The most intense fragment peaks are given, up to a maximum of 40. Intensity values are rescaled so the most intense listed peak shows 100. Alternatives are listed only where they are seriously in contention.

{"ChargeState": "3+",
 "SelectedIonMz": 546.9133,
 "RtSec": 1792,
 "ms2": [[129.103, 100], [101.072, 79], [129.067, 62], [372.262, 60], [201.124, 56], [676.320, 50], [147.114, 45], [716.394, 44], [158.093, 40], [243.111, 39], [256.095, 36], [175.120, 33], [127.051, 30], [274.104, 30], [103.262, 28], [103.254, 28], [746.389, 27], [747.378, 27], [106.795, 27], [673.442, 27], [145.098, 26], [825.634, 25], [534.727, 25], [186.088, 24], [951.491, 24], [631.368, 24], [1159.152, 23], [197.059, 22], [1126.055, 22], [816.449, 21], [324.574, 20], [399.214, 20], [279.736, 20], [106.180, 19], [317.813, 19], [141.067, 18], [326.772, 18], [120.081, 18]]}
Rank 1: GANADGSDFKYNHSR [probable]
PTMs: none; Chemical formula: C68H99N23O25; Precursor error: -0.1 ppm; From protein: Outer membrane porin protein (BB3842, A0A0H3LZ68); Species: Bordetella bronchiseptica; Precursor neutral mass: 1637.718 Da; Stretches of unproven order: G1-A2, A4-D8, F9-K10, Y11-N12, H13-S14
Assignments: 175.12 y1 | 399.21 y3 | 676.32 y5 | 951.49 y7 | 129.07 b2 | 243.11 b3 | 158.09 y1-NH3 | 101.07 a2 | 120.08 imm(F)

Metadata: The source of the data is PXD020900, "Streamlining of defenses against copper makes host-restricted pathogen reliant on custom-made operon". organism=Bordetella bronchiseptica. The study examines how Bordetella species cope with copper excess. Bacteria grown in Stainer-Scholte medium with or without 2 mM CuSO4 were analysed by shotgun proteomics of soluble and insoluble fractions to find copper-induced proteins. Sample details: material: cells; medium: Stainer-Scholte medium. The proteins had been digested by trypsin. MS/MS acquired on Q Exactive.